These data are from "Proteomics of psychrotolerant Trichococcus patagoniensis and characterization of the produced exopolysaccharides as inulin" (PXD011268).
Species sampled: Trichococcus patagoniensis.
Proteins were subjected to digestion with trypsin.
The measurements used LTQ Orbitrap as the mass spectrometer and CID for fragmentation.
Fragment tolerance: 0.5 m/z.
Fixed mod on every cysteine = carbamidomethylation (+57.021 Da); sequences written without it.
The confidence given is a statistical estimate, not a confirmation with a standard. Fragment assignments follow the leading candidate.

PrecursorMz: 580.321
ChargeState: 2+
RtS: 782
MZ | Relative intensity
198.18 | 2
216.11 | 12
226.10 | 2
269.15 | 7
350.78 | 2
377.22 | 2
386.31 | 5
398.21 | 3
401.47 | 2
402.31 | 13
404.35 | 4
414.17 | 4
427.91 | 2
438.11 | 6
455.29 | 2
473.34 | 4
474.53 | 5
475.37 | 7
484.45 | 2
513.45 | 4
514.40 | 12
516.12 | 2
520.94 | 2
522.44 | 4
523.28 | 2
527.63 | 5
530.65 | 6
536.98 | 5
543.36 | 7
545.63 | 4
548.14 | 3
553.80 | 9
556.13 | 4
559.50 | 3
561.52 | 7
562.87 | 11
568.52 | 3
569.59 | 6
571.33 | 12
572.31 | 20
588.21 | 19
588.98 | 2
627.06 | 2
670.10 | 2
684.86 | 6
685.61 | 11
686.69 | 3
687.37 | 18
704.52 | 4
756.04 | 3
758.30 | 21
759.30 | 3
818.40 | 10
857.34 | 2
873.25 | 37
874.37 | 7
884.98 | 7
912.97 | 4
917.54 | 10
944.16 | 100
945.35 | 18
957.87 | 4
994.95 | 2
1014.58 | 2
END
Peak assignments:
y4: 404.35
y5 +A: 475.37
y6 +I: 588.21
y7 +V: 687.37
y8 +A: 758.30
y9 +D: 873.25
y10 +A: 944.16
b2 +SK: 216.11
b4 +AD: 402.31
b5 +A: 473.34
b6 +V: 572.31
b2-H2O: 198.18
b3-H2O: 269.15
b5-H2O: 455.29
y8 13C: 759.30
y9 13C: 874.37
y10 13C: 945.35
Putative peptide: SKADAVIAEGAK, secure, 99%
Molecular formula: C49H86N14O18
Calculated mass: 1158.6245 Da
Intensity explained: 57%
Bonds covered: 7 of 11
Protein match: 3-hydroxyisobutyrate dehydrogenase (C8U37_10194, A0A2T5IR08)
Residues: 35-46
Observed mass: 1158.627 Da
Order not fixed by the main ion series: S1-K2, E9-K12